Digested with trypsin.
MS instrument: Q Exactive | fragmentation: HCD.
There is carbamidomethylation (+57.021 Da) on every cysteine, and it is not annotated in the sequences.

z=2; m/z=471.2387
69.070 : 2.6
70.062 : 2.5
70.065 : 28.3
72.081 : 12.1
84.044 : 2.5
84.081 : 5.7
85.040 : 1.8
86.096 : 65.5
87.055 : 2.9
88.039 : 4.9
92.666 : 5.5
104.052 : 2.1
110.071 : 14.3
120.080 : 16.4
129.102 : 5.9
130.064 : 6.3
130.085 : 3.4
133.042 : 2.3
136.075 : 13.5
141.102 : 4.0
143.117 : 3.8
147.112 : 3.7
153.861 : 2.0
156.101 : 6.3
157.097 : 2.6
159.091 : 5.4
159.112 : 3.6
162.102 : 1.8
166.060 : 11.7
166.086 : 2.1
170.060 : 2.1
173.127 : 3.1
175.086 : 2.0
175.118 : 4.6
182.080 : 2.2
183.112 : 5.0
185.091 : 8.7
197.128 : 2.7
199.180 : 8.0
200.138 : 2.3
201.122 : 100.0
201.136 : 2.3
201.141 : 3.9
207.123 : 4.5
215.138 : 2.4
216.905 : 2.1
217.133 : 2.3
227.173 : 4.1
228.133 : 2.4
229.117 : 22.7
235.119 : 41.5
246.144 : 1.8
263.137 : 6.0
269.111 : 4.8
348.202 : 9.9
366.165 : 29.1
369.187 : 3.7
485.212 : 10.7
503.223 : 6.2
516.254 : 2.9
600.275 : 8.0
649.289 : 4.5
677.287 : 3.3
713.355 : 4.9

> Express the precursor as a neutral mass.
Neutral mass = 2 × (m/z − 1.00728) = 940.463 Da.

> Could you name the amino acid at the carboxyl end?
Y = tyrosine.

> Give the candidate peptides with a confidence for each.
DIIPHPSY
Confidence: very strong, 99%

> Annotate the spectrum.
70.07 immonium P
86.10 immonium L/I
88.04 a1
110.07 immonium H
136.08 immonium Y
157.10 PS-CO internal
182.08 y1
185.09 PS internal
199.18 II-CO internal
201.12 a2
207.12 PH-CO internal
227.17 II internal
229.12 b2
235.12 PH internal
269.11 y2
348.20 IPH internal
366.17 y3
485.21 y4-H2O
503.22 y4
600.28 y5
713.36 y6

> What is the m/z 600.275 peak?
Assignment for m/z 600.275: y5, i.e. the last 5 residues (PHPSY), charge 1+.

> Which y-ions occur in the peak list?
y1, y2, y3, y4, y5 and y6.

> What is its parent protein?
Prostasin (PRSS8, Q16651), residues 119 to 126.

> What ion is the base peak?
Peak at m/z 201.122, assigned a2: the first 2 residues (DI), charge 1+, minus CO.